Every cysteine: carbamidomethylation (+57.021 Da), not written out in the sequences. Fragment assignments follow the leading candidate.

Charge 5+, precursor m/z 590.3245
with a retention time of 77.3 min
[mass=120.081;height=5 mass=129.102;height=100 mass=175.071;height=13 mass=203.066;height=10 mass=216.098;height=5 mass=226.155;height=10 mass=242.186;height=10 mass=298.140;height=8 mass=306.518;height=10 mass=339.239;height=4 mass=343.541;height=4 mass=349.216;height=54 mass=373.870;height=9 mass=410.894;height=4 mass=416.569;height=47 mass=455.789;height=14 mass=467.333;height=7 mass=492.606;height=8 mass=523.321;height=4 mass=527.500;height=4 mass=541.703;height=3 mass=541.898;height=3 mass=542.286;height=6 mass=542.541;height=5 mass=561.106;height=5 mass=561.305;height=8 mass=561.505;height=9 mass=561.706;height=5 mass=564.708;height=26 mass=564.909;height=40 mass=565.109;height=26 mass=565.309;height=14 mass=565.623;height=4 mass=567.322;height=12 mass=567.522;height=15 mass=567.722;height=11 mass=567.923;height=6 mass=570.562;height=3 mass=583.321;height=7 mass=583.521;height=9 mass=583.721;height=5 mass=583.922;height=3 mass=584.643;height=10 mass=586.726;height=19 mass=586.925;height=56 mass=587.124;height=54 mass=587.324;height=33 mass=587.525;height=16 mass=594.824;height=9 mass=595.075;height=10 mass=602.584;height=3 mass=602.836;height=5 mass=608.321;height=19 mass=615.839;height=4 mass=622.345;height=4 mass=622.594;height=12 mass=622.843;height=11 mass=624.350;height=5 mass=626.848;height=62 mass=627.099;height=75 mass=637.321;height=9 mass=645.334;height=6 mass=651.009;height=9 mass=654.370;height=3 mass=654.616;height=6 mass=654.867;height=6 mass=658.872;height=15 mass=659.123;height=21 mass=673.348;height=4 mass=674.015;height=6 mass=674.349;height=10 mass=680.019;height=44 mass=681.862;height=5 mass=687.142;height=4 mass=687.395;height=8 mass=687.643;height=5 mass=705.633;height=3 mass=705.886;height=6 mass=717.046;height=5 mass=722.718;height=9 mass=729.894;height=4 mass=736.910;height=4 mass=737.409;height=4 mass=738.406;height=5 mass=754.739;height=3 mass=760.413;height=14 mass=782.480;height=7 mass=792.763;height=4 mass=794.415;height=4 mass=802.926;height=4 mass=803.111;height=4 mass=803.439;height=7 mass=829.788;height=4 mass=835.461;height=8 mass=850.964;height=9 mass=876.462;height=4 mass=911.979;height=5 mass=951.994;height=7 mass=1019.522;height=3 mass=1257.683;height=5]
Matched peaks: 523.321 y9++ | 349.216 y9+++ | 624.350 y11++ +SD | 416.569 y11+++ | 681.862 y12++ +D | 738.406 y13++ +L | 492.606 y13+++ | 802.926 y14++ +E | 876.462 y15++ +F | 584.643 y15+++ | 911.979 y16++ +A | 608.321 y16+++ | 651.009 y17+++ +Q | 1019.522 y18++ +S | 680.019 y18+++ | 722.718 y19+++ +K | 760.413 y20+++ +L | 803.111 y21+++ +K | 835.461 y22+++ +P | 567.322 y25^5 +SLK | 203.066 b2 +DS | 782.480 b7 | 455.789 b8++ +K | 736.910 b13++ | 850.964 b15++ +LD | 951.994 b17++ +SD | 129.102 y1-H2O | 615.839 y11-NH3++ | 673.348 y12-NH3++ | 729.894 y13-NH3++ | 794.415 y14-NH3++ | 298.140 b3-H2O | 175.071 a2 | 586.726 parent-H2O^5 | 586.925 parent-NH3^5 | 339.239 internal LKP | 467.333 internal LKPK | 120.081 imm F | 567.522 y25^5 M+1 | 567.722 y25^5 M+2 | 567.923 y25^5 M+3 | 587.124 parent-NH3^5 M+1 | 587.324 parent-NH3^5 M+2 | 587.525 parent-NH3^5 M+3 | 737.409 b13++ M+1 | 803.439 y21+++ M+1
Ranked matches:
1. DSLKPKLKSQAFELDSDARRGKRSSK	99%
Formula: C125H215N41O41; Matched intensity: 56%; Backbone bonds with an ion: 15 of 25

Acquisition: The proteins underwent Asp-N digestion. Instrument: Orbitrap Exploris 480; fragmentation: HCD.